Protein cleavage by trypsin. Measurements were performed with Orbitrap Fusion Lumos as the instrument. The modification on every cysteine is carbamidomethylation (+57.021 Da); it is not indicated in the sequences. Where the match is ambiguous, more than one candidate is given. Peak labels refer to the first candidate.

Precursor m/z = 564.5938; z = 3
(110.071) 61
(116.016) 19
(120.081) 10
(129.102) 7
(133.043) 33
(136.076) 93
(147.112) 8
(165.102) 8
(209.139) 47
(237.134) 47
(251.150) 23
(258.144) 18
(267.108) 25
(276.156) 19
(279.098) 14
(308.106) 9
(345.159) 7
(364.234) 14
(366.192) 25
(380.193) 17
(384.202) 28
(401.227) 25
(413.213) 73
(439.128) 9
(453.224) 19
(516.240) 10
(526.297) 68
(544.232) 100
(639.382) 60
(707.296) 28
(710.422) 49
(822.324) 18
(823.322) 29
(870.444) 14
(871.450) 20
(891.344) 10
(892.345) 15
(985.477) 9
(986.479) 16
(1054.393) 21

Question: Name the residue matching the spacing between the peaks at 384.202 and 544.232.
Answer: The two peaks differ by 160.030; this matches cysteine (C) with carbamidomethylation, residue mass 160.031.

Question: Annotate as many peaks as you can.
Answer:
- y1, 147.112
- y2, 276.156
- y3, 413.213
- y4, 526.297
- y5, 639.382
- y6, 710.422
- y7, 870.444
- y8, 985.477
- b2, 237.134
- b3, 384.202
- b4, 544.232
- b5, 707.296
- b6, 822.324
- y1-H2O, 129.102
- y2-H2O, 258.144
- b3-H2O, 366.192
- a2, 209.139
- a4, 516.240
- internal-LH, 251.150
- internal-HE, 267.108
- internal-YD, 279.098
- internal-FC, 308.106
- internal-CAI, 345.159
- internal-ILH, 364.234
- internal-LHE, 380.193
- internal-CYD, 439.128
- imm. H, 110.071
- imm. F, 120.081
- imm. C(cam), 133.043
- imm. Y, 136.076

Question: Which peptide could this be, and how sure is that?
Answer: HVFCYDCAILHEK (almost certain)